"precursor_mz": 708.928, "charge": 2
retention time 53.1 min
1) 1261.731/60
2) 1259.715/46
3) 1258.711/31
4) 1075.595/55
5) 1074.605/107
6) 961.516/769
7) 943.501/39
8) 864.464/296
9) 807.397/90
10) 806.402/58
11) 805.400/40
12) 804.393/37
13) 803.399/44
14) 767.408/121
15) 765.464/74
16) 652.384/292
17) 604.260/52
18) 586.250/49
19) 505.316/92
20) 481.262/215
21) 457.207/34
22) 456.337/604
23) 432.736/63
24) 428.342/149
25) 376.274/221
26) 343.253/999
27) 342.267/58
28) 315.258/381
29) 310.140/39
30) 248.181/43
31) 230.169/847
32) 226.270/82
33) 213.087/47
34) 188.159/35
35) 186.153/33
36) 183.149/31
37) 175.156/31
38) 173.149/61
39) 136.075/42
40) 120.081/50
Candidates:
1) [+229.1629]-LLPPDFEK[+229.1629] (prob. 99%)
Formula: C62[13C]8H111N11[15N]2O17
Calculated mass: 1415.8430 Da
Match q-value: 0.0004
Source protein: SH3 domain-containing kinase-binding protein 1 (SH3KBP1, Q96B97)
Organism: Homo sapiens
Residues whose order the peaks leave open: none
Assigned peaks: Imm-F 120.081; internal-PD 213.087; whole tag 230.169; internal-PPD 310.140; a1 315.258; b1 343.253; y1 376.274; a2 428.342; y5(2+) 432.736; b2 456.337; internal-PPDF 457.207; y6(2+) 481.262; y2 505.316; internal-PPDFE 586.250; y3 652.384; b5 765.464; y4 767.408; y5 864.464; y6-18 943.501; y6 961.516; y7 1074.605

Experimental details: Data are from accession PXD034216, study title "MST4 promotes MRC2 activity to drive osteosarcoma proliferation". Organism of origin: Homo sapiens. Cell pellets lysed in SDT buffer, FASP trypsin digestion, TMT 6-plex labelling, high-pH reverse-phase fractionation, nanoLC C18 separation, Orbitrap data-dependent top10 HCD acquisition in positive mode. Recorded for this sample: strain: SaOS-2; material: osteosarcoma cells; tmt mix: MST4 overexpression and empty vector control, three replicates each. Proteins were cut into peptides with trypsin. Instrument and fragmentation method: Orbitrap Fusion, HCD.